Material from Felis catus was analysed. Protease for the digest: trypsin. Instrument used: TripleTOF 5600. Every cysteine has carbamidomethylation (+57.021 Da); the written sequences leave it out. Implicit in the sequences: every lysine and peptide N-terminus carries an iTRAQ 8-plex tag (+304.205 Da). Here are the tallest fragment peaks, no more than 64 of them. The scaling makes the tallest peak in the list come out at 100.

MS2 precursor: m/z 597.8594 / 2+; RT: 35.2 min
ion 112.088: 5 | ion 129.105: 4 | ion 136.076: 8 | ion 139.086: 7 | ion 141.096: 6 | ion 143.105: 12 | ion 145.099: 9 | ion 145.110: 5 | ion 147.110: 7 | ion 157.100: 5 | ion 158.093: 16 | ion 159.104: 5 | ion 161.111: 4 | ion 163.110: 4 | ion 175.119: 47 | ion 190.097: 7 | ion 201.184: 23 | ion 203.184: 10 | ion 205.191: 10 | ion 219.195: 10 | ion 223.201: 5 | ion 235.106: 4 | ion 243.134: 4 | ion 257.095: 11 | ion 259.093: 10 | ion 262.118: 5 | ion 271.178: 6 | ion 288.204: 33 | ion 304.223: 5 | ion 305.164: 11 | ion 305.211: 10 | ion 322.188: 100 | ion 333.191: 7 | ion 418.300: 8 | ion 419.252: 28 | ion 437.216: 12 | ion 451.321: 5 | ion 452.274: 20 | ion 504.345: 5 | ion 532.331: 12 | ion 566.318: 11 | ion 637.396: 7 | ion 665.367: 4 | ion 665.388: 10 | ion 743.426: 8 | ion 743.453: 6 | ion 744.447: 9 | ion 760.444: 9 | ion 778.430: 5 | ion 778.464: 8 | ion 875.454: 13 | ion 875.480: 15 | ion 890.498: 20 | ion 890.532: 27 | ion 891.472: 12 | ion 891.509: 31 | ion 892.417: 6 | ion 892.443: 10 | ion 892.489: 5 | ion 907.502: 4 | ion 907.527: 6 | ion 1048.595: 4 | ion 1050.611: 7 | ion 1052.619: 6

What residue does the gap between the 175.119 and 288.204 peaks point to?
The difference is 113.085, which corresponds to leucine or isoleucine (L/I), residue mass 113.084.

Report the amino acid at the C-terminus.
Arginine, R.

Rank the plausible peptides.
FGGVIELR
Conf.: confident, 99%
Runners-up: none in contention

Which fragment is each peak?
[(175.12, "y1"), (288.20, "y2"), (452.27, "b1"), (158.09, "y1-NH3"), (566.32, "b3"), (665.39, "b4"), (305.21, "whole tag"), (778.46, "b5"), (637.40, "a4"), (271.18, "y2-NH3"), (743.45, "y7"), (907.53, "b6"), (112.09, "immonium R-NH3")]